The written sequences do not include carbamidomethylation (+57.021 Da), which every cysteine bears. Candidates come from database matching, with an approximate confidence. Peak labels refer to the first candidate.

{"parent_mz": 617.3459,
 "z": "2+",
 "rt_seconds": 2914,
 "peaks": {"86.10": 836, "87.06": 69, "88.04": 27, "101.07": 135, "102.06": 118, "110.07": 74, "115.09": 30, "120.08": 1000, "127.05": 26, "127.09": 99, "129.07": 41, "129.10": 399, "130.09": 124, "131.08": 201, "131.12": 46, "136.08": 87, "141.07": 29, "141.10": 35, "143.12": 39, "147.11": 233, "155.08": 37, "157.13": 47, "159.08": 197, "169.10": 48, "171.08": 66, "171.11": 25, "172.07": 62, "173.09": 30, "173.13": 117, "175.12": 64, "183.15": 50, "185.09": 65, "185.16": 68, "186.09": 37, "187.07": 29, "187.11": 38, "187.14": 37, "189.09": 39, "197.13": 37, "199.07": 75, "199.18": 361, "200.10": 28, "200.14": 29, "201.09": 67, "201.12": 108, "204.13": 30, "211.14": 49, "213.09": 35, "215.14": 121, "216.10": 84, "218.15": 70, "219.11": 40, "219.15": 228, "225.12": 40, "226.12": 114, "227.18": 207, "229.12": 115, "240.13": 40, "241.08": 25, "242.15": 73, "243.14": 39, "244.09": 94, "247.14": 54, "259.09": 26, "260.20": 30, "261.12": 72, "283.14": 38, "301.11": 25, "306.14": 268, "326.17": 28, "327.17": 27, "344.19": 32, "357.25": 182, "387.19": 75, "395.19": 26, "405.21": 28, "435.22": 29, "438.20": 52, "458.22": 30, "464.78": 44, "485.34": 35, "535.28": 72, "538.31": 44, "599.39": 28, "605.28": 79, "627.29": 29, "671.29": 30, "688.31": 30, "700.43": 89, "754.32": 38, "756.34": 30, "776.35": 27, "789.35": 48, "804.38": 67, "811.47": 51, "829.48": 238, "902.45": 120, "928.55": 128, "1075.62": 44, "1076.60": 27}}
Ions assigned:
m/z 147.11: y1 +K
m/z 260.20: y2 +I
m/z 357.25: y3 +P
m/z 485.34: y4 +K
m/z 599.39: y5 +N
m/z 700.43: y6 +T
m/z 829.48: y7 +E
m/z 928.55: y8 +V
m/z 464.78: y8++
m/z 1075.62: y9 +F
m/z 538.31: y9++
m/z 159.08: b2 +SA
m/z 306.14: b3 +F
m/z 405.21: b4 +V
m/z 129.10: y1-H2O
m/z 130.09: y1-NH3
m/z 811.47: y7-H2O
m/z 141.07: b2-H2O
m/z 131.08: a2
m/z 183.15: internal-PI-CO
m/z 201.12: internal-VE-CO
m/z 211.14: internal-PI
m/z 216.10: internal-TN
m/z 219.11: internal-AF
m/z 219.15: internal-FV-CO
m/z 229.12: internal-VE
m/z 243.14: internal-NK
m/z 247.14: internal-FV
m/z 344.19: internal-TNK
m/z 86.10: imm. L/I
m/z 87.06: imm. N
m/z 102.06: imm. E
m/z 120.08: imm. F
Possible peptides:
* SAFVETNKPIK [99%]
Precursor error: +0.6 ppm
Backbone bonds with an ion: 9 of 10
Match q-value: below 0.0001
Neutral mass: 1232.677 Da
Residues the ladder does not order: S1-A2

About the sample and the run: The sample is from Danio rerio. Sample details: material: whole larvae; time: 6 days post fertilization. Protease for the digest: trypsin. For these measurements the instrument was Q Exactive.